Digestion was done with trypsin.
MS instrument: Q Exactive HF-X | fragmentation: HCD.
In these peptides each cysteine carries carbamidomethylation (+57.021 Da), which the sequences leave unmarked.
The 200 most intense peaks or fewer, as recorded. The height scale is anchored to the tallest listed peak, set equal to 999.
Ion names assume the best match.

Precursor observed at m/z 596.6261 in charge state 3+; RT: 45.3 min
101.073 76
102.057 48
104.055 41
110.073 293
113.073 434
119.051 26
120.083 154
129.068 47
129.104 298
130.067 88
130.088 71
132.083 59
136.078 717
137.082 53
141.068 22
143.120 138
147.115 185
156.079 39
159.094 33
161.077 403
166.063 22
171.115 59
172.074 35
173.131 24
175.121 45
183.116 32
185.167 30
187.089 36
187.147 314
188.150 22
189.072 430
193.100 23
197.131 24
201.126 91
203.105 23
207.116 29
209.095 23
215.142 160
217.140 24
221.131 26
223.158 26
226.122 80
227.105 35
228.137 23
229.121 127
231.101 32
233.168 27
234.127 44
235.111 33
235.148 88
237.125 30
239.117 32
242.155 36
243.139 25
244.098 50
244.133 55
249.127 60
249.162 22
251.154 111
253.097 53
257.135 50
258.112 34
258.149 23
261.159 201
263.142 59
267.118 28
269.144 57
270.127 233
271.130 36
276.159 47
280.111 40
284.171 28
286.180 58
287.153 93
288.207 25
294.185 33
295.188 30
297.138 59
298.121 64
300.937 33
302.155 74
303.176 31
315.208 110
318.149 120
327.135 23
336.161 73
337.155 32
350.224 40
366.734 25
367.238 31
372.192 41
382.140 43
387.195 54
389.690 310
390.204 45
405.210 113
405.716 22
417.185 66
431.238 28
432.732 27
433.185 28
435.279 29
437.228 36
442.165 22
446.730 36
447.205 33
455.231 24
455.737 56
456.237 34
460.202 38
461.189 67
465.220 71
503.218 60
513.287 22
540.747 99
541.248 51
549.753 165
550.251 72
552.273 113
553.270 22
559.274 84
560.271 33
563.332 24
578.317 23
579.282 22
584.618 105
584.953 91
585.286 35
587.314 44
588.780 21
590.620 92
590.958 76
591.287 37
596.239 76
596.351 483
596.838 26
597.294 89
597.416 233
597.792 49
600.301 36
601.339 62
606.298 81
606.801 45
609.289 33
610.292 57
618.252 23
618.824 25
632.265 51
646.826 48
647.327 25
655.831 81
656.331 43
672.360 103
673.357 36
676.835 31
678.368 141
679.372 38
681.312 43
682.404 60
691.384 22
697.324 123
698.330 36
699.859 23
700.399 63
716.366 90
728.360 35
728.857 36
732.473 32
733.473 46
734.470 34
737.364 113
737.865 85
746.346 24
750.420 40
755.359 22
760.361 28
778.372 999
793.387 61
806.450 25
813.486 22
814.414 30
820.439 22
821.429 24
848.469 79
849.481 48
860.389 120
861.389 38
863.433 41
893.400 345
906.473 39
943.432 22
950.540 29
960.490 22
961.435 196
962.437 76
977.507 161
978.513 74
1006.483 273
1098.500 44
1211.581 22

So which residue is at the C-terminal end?
K, lysine.

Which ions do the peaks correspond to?
136.078 [imm Y], 129.104 [y1-H2O], 110.073 [imm H], 261.159 [y2], 961.435 [y8], 147.115 [y1], 549.753 [y9^2], 697.324 [y6], 860.389 [y7], 737.364 [y12^2], 405.210 [b6-H2O^2], 672.360 [b5-H2O], 540.747 [y9-H2O^2], 287.153 [a2], 590.620 [parent-H2O^3], 737.865 [y12^2+i], 559.274 [b4-H2O], 606.298 [y10^2], 655.831 [y11^2], 101.073 [a1], 962.437 [y8+i], 590.958 [parent-H2O^3+i], 550.251 [y9^2+i], 130.088 [y1-NH3], 461.189 [b3-NH3], 298.121 [b2-NH3], 297.138 [b2-H2O], 610.292 [y5], 455.737 [b7-H2O^2], 244.133 [y2-NH3], 137.082 [imm Y+i], 541.248 [y9-H2O^2+i], 102.057 [imm E], 646.826 [y11-H2O^2], 390.204 [y3], 606.801 [y10^2+i], 1098.500 [y9], 656.331 [y11^2+i], 372.192 [y3-H2O], 350.224 [int VLH], 460.202 [b3-H2O], 861.389 [y7+i], 591.287 [parent-H2O^3+2i], 728.857 [y12-NH3^2], 698.330 [y6+i], 187.089 [y3-NH3^2], 728.360 [y12-H2O^2], 456.237 [b7-H2O^2+i], 159.094 [imm W], 647.327 [y11-H2O^2+i], 755.359 [b12-H2O^2], 553.270 [y4], 943.432 [y8-H2O], 513.287 [int YVLH], 1211.581 [y10], 405.716 [b6-H2O^2+i]

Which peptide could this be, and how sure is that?
QWYVLHTYSGYENK, probability 99%

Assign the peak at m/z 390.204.
The ion y3 accounts for m/z 390.204: the last 3 residues (ENK), charge 1+.

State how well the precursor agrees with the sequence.
Theory gives m/z 596.6178; the error is then +14.0 ppm.

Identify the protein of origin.
Transcription termination/antitermination protein NusG (nusG, A0AAW9JSK5, Carnobacterium maltaromaticum), residues 9 to 22.

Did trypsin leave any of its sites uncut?
None were missed.